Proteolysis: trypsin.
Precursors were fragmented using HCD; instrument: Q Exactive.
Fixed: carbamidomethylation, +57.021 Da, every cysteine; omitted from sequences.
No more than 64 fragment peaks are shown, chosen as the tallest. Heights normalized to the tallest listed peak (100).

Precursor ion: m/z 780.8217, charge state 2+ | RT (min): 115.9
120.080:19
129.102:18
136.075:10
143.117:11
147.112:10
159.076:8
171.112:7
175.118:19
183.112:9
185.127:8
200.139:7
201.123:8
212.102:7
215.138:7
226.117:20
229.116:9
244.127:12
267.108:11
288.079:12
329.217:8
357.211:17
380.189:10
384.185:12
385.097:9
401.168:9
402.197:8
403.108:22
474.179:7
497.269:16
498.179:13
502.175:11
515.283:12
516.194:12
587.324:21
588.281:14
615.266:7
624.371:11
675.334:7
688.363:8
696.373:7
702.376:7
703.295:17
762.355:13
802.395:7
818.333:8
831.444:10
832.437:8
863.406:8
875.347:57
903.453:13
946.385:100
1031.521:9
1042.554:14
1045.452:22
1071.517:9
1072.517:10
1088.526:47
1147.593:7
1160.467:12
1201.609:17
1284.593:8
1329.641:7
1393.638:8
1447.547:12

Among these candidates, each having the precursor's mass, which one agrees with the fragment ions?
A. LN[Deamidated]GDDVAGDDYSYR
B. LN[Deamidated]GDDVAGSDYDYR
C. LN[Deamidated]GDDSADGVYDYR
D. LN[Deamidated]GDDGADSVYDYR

A.

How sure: 99%
Peak identities: 136.075 [Y immonium] | 175.118 [y1] | 201.123 [a2] | 229.116 [b2] | 288.079 [internal-N[Deamidated]GD] | 401.168 [b4] | 403.108 [internal-N[Deamidated]GDD] | 498.179 [b5-H2O] | 516.194 [b5] | 588.281 [y4] | 615.266 [b6] | 703.295 [y5] | 818.333 [y6] | 875.347 [y7] | 946.385 [y8] | 1045.452 [y9] | 1160.467 [y10] | 1447.547 [y13]